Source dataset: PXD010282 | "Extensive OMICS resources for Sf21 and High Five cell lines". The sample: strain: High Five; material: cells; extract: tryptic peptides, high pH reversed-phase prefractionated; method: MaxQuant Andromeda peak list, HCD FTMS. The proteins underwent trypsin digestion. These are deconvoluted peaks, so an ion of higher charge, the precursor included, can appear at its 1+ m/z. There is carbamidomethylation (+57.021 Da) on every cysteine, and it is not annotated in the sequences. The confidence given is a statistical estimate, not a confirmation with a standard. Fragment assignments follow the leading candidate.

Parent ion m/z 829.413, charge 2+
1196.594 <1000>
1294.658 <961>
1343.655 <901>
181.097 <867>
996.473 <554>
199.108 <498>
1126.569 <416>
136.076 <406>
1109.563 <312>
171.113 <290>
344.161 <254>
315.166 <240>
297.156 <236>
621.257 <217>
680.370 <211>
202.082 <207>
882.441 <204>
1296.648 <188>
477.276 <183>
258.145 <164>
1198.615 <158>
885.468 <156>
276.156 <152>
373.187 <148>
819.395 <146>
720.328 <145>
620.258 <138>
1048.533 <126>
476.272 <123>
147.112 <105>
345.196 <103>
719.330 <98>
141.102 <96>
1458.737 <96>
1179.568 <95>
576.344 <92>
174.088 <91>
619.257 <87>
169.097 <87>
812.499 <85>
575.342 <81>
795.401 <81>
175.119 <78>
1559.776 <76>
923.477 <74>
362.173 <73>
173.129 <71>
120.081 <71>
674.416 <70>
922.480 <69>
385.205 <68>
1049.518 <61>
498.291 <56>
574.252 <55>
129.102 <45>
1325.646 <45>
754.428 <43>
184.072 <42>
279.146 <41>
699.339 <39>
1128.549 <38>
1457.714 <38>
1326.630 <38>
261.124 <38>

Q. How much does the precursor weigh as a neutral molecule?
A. 1656.811 Da, calculated as (m/z − 1.00728) × 2.

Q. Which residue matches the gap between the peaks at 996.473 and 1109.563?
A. The step is 113.090; leucine or isoleucine (L/I) has residue mass 113.084 and matches it.

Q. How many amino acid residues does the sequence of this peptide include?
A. 15 amino acid residues.

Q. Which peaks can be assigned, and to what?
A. 175.119 (y1+ +R), 680.370 (y6+), 795.401 (y7+ +D), 882.441 (y8+ +S), 996.473 (y9+ +N), 1109.563 (y10+ +L), 1196.594 (y11+ +S), 1343.655 (y12+ +F), 202.082 (b2+ +NS), 315.166 (b3+ +I), 1179.568 (y11-NH3+), 1325.646 (y12-H2O+), 1326.630 (y12-NH3+), 184.072 (b2-H2O+), 297.156 (b3-H2O+), 174.088 (a2+), 258.145 (int(SGL)), 120.081 (Imm-F)

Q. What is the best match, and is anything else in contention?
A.
* NSIFSLNSDTFSGLR | very high

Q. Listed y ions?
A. y1, y6, y7, y8, y9, y10, y11 and y12.